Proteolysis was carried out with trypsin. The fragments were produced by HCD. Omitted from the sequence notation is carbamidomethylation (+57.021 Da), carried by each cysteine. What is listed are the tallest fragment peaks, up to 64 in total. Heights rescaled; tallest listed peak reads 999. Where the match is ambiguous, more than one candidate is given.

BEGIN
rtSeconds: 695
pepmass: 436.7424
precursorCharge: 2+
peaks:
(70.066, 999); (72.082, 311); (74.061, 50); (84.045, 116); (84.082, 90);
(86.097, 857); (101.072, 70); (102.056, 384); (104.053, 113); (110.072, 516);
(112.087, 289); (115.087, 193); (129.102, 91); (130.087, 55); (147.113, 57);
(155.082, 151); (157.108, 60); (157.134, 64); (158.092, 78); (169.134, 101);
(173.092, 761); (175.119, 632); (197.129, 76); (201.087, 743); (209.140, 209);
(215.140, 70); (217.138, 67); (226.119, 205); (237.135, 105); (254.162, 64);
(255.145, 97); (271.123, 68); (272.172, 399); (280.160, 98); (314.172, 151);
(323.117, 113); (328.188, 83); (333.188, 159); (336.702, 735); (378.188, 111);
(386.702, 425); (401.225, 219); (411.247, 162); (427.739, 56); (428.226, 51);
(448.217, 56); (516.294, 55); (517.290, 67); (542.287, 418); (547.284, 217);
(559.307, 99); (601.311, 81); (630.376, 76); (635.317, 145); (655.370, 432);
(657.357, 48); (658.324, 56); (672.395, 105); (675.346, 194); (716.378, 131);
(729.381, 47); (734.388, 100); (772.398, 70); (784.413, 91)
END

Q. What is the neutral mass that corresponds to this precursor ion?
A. 871.470 Da, which is the difference m/z − 1.00728 multiplied by 2.

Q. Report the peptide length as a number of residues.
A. The peptide is 7 residues long.

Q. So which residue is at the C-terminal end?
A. Arginine, symbol R.

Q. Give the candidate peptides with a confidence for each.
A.
1. AELMRPR, probability 0.99

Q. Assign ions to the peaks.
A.
175.119 → y1+
272.172 → y2+
280.160 → y4++
672.395 → y5+
336.702 → y5++
401.225 → y6++
201.087 → b2+
314.172 → b3+
601.311 → b5+
157.108 → y1-H2O+
158.092 → y1-NH3+
254.162 → y2-H2O+
255.145 → y2-NH3+
411.247 → y3-NH3+
542.287 → y4-NH3+
655.370 → y5-NH3+
328.188 → y5-NH3++
784.413 → y6-NH3+
173.092 → a2+
427.739 → precursor-H2O++
428.226 → precursor-NH3++
70.066 → immonium P
84.045 → immonium E-H2O
86.097 → immonium L/I
102.056 → immonium E
104.053 → immonium M
112.087 → immonium R-NH3